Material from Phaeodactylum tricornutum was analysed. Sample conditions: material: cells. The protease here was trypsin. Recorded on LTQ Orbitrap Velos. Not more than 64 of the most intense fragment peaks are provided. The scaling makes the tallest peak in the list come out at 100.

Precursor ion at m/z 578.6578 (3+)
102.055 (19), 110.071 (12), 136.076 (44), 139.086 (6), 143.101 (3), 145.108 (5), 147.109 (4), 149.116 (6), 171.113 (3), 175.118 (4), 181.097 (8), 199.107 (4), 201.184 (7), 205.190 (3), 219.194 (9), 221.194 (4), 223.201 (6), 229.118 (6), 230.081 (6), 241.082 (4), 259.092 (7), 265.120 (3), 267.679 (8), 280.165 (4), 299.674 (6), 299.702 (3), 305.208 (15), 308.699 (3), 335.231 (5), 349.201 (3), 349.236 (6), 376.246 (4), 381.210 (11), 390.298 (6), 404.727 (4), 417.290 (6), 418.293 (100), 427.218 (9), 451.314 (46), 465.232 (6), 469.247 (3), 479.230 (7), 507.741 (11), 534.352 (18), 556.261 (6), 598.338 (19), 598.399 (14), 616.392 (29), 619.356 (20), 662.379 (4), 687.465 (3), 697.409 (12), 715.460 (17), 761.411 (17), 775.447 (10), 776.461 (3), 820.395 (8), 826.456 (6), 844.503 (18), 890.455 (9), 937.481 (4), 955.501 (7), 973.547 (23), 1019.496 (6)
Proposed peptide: [iTRAQ8plex]-LPTVEEYM[Oxidation]K[iTRAQ8plex] (confidence 0.99)
PTMs: an iTRAQ 8-plex tag on the N-terminus, oxidation on M8 and an iTRAQ 8-plex tag on K9; Molecular formula: C64[13C]14H128N16[15N]2O23S; Theoretical neutral mass: 1732.9531 Da; Error: -0.9 ppm; Intensity explained: 65%; Bonds covered: 6 of 8; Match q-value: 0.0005; Taxon: Phaeodactylum tricornutum; Stretches of unproven order: P2-T3, Y7-M8
Peak labels: {"102.055": "immonium E", "136.076": "immonium Y", "171.113": "int PT-CO", "181.097": "int PT-H2O", "199.107": "int PT", "229.118": "int VE", "241.082": "int EE-H2O", "259.092": "int EE", "305.208": "whole tag", "381.210": "y3++", "390.298": "a1", "418.293": "b1", "427.218": "int PTVE", "451.314": "y1", "534.352": "y2-CH4SO", "556.261": "int PTVEE", "616.392": "b3", "687.465": "a4", "697.409": "y3-CH4SO", "715.460": "b4", "761.411": "y3", "826.456": "y4-CH4SO", "844.503": "b5", "890.455": "y4", "955.501": "y5-CH4SO", "973.547": "b6", "1019.496": "y5"}